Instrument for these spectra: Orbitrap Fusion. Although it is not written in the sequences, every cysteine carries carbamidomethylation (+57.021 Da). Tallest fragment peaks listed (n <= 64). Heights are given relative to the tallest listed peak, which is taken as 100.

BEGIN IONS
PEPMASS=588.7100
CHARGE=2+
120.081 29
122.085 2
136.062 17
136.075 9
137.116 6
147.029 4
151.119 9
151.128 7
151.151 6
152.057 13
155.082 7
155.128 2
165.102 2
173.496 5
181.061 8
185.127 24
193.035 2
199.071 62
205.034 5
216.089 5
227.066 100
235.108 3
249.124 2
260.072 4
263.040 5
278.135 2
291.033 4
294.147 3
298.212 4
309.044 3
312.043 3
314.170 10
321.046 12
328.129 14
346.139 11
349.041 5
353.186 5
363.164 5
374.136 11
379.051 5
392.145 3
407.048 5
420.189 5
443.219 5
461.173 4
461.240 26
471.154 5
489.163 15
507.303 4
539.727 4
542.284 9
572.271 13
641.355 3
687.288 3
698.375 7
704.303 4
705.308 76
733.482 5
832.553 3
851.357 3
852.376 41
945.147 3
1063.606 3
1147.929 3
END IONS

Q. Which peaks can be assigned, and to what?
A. 120.081 immonium F, 185.127 y1, 227.066 b2-H3PO4, 314.170 y2, 374.136 b3-H3PO4, 392.145 internal-FDE, 461.240 y3, 489.163 b4-H3PO4, 572.271 y4-H2O, 705.308 y5, 852.376 y6

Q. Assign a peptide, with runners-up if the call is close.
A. [Acetyl]-S[Phospho]DFDEFER[Label:13C(6)15N(4)]
Reliability: 99%

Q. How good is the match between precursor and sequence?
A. The computed m/z is 588.7097; the error is therefore +0.6 ppm.

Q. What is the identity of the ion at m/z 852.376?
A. That's y6 at m/z 852.376, in other words the last 6 residues (FDEFER), charge 1+.

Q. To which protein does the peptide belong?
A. Splicing factor U2AF 65 kDa subunit (U2AF2, P26368), residues 2 to 9.

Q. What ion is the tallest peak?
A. The signal at m/z 227.066 is annotated b2-H3PO4: the first 2 residues (SD), charge 1+ after loss of phosphoric acid.